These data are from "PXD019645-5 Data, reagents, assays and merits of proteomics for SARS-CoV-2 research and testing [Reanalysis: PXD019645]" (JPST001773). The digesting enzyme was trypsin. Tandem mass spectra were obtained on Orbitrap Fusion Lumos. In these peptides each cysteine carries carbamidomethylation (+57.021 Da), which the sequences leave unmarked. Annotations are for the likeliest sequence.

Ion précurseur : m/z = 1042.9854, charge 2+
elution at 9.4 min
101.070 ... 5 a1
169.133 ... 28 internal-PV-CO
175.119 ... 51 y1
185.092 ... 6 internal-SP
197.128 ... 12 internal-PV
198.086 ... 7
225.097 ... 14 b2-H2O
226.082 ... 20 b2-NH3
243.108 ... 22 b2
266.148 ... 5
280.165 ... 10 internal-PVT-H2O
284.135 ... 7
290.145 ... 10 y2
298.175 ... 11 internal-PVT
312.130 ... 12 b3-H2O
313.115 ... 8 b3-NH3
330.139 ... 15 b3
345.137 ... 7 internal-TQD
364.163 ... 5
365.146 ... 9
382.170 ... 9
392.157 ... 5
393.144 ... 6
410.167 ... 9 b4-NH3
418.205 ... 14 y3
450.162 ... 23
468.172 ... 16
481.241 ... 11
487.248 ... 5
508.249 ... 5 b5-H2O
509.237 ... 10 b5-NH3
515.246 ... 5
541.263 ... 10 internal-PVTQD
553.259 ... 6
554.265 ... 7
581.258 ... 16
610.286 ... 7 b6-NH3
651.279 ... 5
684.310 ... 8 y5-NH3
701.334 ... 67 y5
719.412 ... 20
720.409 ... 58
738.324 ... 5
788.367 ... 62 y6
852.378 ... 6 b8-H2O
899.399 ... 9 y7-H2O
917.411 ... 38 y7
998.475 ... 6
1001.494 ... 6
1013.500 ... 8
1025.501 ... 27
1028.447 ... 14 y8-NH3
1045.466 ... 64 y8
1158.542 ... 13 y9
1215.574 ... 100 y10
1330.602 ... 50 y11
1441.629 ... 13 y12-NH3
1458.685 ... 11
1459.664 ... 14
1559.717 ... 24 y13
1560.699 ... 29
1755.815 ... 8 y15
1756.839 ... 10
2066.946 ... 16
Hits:
#1 QNSPVTQDGIQESPWQDR	99%
Mods: none | Calculated monoisotopic mass: 2083.9559 Da | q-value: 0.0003 | Precursor neutral mass: 2083.956 Da | Order taken from the database: Q1-N2, P4-V5, T6-Q7, P14-W15